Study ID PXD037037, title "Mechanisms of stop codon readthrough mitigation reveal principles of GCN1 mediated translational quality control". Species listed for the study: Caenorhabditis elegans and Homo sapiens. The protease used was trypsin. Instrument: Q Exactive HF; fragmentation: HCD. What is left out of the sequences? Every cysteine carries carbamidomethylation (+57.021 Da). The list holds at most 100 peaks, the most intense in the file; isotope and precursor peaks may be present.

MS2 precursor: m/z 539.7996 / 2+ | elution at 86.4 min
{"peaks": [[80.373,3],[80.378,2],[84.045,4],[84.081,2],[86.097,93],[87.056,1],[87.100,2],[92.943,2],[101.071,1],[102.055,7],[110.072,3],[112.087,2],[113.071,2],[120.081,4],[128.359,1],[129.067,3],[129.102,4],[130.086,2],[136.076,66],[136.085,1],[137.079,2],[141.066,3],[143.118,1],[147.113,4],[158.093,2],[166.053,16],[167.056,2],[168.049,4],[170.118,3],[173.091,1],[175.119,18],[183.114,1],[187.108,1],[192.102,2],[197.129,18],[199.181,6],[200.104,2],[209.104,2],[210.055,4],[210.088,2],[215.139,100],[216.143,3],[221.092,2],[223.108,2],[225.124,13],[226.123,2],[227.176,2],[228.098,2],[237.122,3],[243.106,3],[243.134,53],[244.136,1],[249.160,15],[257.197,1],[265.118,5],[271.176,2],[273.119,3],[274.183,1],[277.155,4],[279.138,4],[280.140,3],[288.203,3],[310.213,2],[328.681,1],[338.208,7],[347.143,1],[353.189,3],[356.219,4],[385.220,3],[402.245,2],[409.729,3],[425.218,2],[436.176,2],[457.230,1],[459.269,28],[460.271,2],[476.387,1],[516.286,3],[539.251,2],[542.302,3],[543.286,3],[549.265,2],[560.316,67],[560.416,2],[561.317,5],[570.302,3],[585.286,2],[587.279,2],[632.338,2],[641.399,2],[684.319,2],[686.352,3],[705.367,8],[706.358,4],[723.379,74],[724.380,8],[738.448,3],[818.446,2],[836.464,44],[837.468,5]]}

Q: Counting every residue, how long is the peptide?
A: 9 residues in total.

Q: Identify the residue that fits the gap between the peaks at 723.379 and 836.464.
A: The residue matching the gap of 113.085 is leucine or isoleucine (L/I), residue mass 113.084.

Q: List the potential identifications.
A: ELLYTGNLR
Chance of being right: 0.99

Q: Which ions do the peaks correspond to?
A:
84.045	imm(E-H2O)
86.097	imm(L/I)
87.056	imm(N)
87.100	imm(L/I) 13C
102.055	a(1)
112.087	imm(R-NH3)
136.076	imm(Y)
137.079	imm(Y) 13C
158.093	y(1)-NH3
175.119	y(1)
199.181	internal LL-CO
215.139	a(2)
216.143	a(2) 13C
225.124	b(2)-H2O
227.176	internal LL
237.122	internal YT-CO
243.134	b(2)
244.136	b(2) 13C
249.160	internal LY-CO
265.118	internal YT
271.176	y(2)-NH3
273.119	internal TGN
277.155	internal LY
288.203	y(2)
338.208	b(3)-H2O
353.189	y(6)-H2O++
356.219	b(3)
385.220	y(3)-NH3
402.245	y(3)
409.729	y(7)-H2O++
459.269	y(4)
460.271	y(4) 13C
542.302	y(5)-H2O
543.286	y(5)-NH3
560.316	y(5)
561.317	y(5) 13C
705.367	y(6)-H2O
706.358	y(6)-NH3
723.379	y(6)
724.380	y(6) 13C
818.446	y(7)-H2O
836.464	y(7)
837.468	y(7) 13C

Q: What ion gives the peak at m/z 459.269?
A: Peak m/z 459.269 -> y(4): the last 4 residues (GNLR), charge 1+.

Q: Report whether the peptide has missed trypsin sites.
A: Zero missed sites.

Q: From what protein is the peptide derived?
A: Cytochrome b-c1 complex subunit 1, mitochondrial (ucr-1, P98080, Caenorhabditis elegans), residues 407 to 415.

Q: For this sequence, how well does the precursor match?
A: The calculated value is m/z 539.7982, and the resulting error is +2.6 ppm.